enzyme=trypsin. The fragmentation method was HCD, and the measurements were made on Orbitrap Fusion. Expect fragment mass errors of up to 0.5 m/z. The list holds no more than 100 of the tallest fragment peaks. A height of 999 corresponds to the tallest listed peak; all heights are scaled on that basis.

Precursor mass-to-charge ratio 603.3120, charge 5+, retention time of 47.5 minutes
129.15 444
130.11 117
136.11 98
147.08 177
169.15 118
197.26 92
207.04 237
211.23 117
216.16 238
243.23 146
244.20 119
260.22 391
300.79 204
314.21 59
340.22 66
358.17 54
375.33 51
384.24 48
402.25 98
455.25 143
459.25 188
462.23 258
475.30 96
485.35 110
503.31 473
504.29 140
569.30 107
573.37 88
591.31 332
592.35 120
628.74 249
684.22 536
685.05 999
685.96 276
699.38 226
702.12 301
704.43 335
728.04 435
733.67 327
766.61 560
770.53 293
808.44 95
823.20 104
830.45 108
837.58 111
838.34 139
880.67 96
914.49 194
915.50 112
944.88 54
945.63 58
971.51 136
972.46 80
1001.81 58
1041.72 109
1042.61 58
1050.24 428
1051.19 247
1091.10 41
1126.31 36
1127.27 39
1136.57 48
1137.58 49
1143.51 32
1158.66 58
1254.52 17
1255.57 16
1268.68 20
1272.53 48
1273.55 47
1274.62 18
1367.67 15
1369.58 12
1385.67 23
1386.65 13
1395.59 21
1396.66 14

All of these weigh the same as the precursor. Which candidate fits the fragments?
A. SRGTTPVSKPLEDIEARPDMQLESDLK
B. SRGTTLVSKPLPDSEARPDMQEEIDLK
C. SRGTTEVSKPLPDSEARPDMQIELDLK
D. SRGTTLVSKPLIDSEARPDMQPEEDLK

A
Count of matched b and y ions: 29 for A, 16 for B, 15 for C and 19 for D.

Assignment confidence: almost certain
Peaks accounted for: 129.15 = y1-H2O | 147.08 = y1 | 216.16 = a2 | 243.23 = y2-NH3 or b5-H2O 2+ | 260.22 = y2 | 300.79 = b6 2+ | 358.17 = y3-NH3 | 375.33 = y3 | 384.24 = b4-H2O | 402.25 = b4 | 462.23 = y4 | 475.30 = a5 | 503.31 = b5 | 504.29 = b5 isotope | 573.37 = y5-H2O | 591.31 = y5 | 592.35 = y5 isotope | 684.22 = b19 3+ | 685.05 = b13 2+ | 699.38 = b7 | 702.12 = y12 2+ | 704.43 = y6 | 728.04 = b20 3+ | 766.61 = y13 2+ | 770.53 = b21 3+ | 808.44 = b22 3+ | 823.20 = y14 2+ | 837.58 = y22 3+ | 880.67 = y15 2+ | 914.49 = b9 | 915.50 = b9 isotope | 944.88 = y16 2+ | 1001.81 = y17 2+ | 1050.24 = y18 2+ | 1091.10 = b20 2+ | 1158.66 = y10-NH3